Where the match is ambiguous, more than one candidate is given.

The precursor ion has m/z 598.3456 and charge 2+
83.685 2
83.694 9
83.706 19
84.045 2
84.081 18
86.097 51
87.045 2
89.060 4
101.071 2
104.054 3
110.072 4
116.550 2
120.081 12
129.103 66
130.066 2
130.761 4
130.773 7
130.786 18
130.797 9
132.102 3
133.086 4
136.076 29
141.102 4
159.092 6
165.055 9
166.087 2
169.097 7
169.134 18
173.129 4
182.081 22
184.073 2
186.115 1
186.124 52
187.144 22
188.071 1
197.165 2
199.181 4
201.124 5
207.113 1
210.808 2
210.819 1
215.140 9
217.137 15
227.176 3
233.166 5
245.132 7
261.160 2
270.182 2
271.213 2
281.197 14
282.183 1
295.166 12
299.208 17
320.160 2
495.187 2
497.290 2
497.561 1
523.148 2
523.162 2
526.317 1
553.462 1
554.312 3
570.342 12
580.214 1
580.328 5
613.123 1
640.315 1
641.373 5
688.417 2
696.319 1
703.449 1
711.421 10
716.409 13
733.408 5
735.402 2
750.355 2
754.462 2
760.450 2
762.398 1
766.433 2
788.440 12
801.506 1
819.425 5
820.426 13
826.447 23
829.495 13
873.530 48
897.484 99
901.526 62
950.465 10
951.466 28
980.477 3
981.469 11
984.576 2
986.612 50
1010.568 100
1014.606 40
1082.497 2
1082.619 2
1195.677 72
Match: GKIADRFLLY
Match probability: 0.99
Other contenders: -
Chemical formula: C57H90N14O14
Theoretical neutral mass: 1194.6761 Da
Share of listed intensity explained: 64%
Backbone bonds with an ion: 8 of 9
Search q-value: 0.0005
Source protein: LIM domain transcription factor LMO4 (LMO4, P61968)
Residues: 28-37
Annotated peaks: 1010.568 is y8, 897.484 is y7, 1195.677 is p, 901.526 is b8, 186.124 is b2, 86.097 is imm(L/I), 986.612 is a9, 873.530 is a8, 1014.606 is b9, 136.076 is imm(Y), 826.447 is y6, 182.081 is y1, 84.081 is imm(K-NH3), 299.208 is b3, 281.197 is b3-H2O, 788.440 is b7, 120.081 is imm(F), 295.166 is y2, 711.421 is y5, 169.097 is b2-NH3, 641.373 is b6, 233.166 is internal FL-CO, 199.181 is internal LL-CO, 227.176 is internal LL, 760.450 is a7, 261.160 is internal FL, 271.213 is a3, 282.183 is b3-NH3

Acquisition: Sampled organism(s): Homo sapiens. Was there a digestion step? No, the peptides were measured without protease treatment. The instrument was Q Exactive HF.